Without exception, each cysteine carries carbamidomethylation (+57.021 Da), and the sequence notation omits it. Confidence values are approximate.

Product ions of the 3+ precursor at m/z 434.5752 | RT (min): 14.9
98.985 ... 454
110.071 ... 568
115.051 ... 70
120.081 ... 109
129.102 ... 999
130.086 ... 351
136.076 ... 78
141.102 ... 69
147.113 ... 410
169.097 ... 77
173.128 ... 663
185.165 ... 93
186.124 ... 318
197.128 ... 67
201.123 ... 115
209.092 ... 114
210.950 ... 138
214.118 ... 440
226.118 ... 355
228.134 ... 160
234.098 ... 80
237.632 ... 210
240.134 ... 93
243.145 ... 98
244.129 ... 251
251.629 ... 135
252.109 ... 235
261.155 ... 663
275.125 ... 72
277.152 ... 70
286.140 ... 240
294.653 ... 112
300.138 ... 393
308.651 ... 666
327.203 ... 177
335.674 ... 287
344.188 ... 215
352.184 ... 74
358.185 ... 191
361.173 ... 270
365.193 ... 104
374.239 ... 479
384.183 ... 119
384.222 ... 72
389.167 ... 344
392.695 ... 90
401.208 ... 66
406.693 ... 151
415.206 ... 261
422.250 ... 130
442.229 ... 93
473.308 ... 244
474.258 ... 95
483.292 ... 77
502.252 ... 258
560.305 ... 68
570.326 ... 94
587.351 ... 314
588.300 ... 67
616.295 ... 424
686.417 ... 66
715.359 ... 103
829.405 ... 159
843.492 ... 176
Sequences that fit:
* GGHHLNVNVLNK | 0.99
Calculated mass: 1300.7000 Da | Intensity explained: 68% | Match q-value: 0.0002 | Source protein: Formate acetyltransferase (pflB, C7G8N9) | Location: 705-716 | Order not shown by the fragments: none
Fragment assignments: y1-H2O (129.10) | b6²⁺ (308.65) | y2 (261.16) | immonium H (110.07) | y3 (374.24) | int. NV (214.12) | b6 (616.30) | y1 (147.11) | b6-NH3²⁺ (300.14) | y1-NH3 (130.09) | b4 (389.17) | int. NV-CO (186.12) | y5 (587.35) | a4 (361.17) | b8²⁺ (415.21) | b5 (502.25) | y2-NH3 (244.13) | y4 (473.31) | b3 (252.11) | b7²⁺ (358.19) | int. LNV (327.20) | int. LN (228.13) | b8 (829.41) | b8-NH3²⁺ (406.69) | b5²⁺ (251.63) | int. HLN (365.19) | b7 (715.36) | y2-H2O (243.15) | a5 (474.26) | y5-NH3 (570.33) | b3-H2O (234.10) | int. HH (275.13) | b2 (115.05) | a6 (588.30) | y6 (686.42)

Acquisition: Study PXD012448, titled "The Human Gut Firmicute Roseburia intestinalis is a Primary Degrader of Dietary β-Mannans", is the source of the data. Sampled organism(s): Roseburia intestinalis L1-82. For digestion, trypsin was used. Tandem mass spectra were obtained on Q Exactive by means of HCD fragmentation.